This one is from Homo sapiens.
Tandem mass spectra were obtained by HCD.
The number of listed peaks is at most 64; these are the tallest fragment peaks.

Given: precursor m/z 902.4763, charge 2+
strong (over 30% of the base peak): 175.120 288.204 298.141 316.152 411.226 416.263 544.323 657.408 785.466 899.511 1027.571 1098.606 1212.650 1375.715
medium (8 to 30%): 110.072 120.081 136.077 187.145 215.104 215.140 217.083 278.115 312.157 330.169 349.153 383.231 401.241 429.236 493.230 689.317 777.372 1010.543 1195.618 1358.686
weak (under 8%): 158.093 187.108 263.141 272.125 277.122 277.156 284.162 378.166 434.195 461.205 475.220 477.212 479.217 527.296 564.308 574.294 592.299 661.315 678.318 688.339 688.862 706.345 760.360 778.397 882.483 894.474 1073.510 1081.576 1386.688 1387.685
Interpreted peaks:
  175.120 y(1)
  288.204 y(2)
  416.263 y(3)
  544.323 y(4)
  657.408 y(5)
  785.466 y(6)
  899.511 y(7)
  1027.571 y(8)
  1098.606 y(9)
  1212.650 y(10)
  1375.715 y(11)
  215.104 b(2)
  316.152 b(3)
  429.236 b(4)
  592.299 b(5)
  706.345 b(6)
  158.093 y(1)-NH3
  527.296 y(4)-NH3
  882.483 y(7)-NH3
  1010.543 y(8)-NH3
  1081.576 y(9)-NH3
  1195.618 y(10)-NH3
  1358.686 y(11)-NH3
  298.141 b(3)-H2O
  411.226 b(4)-H2O
  574.294 b(5)-H2O
  688.339 b(6)-H2O
  689.317 b(6)-NH3
  760.360 b(7)-NH3
  187.108 a(2)
  401.241 a(4)
  564.308 a(5)
  187.145 internal-TI-CO
  215.140 internal-TI
  217.083 internal-DT
  277.156 internal-IY
  278.115 internal-YN
  312.157 internal-DTI-H2O
  330.169 internal-DTI
  349.153 internal-YNA
  477.212 internal-YNAQ
  493.230 internal-DTIY
  136.077 imm. Y
Call: VDTIYNAQNQLQQLR [0.99]
Modifications: none; Elemental formula: C77H126N24O26; Theoretical neutral mass: 1802.9275 Da; Mass error: +5.8 ppm; Explained intensity: 89%; Bond coverage: 13 of 14; Protein's organism: Homo sapiens; Residues whose order the peaks leave open: V1-D2